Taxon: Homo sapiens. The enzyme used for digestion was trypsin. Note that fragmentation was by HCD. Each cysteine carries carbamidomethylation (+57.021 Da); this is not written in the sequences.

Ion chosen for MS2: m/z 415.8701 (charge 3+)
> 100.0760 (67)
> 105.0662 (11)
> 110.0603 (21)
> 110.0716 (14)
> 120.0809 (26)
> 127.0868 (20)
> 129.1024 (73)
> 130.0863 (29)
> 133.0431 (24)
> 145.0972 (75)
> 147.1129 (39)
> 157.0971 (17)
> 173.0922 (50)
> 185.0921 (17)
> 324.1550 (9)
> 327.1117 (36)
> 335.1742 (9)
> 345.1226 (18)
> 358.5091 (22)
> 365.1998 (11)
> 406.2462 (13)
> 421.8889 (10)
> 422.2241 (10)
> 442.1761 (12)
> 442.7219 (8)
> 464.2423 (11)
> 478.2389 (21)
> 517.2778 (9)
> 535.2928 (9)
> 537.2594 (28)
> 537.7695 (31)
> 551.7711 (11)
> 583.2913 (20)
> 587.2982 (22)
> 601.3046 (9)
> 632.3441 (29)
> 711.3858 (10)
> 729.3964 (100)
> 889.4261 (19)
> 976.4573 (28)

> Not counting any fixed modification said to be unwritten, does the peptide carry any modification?
No, nothing to report.

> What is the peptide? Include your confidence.
ATPSCPPEMKK, 99%

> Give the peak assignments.
129.1024 (y1-H2O); 130.0863 (y1-NH3); 133.0431 (imm C(cam)); 145.0972 (a2); 147.1129 (y1); 157.0971 (PS-CO internal); 173.0922 (b2); 185.0921 (PS internal); 324.1550 (PPE internal); 327.1117 (PSC-H2O internal); 345.1226 (PSC internal); 358.5091 (y9 3+); 365.1998 (y6 2+); 406.2462 (y3); 442.1761 (PSCP internal); 517.2778 (y4-H2O); 535.2928 (y4); 537.2594 (y9 2+); 583.2913 (PPEMK internal); 632.3441 (y5); 711.3858 (y6-H2O); 729.3964 (y6); 889.4261 (y7); 976.4573 (y8)